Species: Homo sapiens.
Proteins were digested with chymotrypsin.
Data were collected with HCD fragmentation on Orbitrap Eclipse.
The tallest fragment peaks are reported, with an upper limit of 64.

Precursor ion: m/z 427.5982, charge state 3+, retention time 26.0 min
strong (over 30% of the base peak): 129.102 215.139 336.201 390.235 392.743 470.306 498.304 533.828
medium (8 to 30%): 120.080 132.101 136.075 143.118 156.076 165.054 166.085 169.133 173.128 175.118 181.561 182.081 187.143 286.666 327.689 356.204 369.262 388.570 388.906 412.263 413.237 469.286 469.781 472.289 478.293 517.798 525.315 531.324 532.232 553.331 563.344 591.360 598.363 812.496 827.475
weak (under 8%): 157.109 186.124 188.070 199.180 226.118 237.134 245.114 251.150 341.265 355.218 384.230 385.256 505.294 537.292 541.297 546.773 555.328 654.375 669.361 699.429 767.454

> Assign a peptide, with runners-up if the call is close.
RQAIAERIKPV
Assignment confidence: firm

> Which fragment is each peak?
{"y2": 215.14, "b3": 356.20, "b7 2+": 413.24, "b4": 469.29, "b8 2+": 469.78, "b9-NH3 2+": 525.32, "b9 2+": 533.83, "b6": 669.36, "y7": 812.50}

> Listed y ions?
y2 and y7.

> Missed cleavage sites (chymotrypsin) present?
Zero.

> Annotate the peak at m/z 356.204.
m/z 356.204 is due to b3, that is, the first 3 residues (RQA), charge 1+.

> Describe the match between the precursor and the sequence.
Referenced to the computed m/z of 427.5981, the error is +0.2 ppm.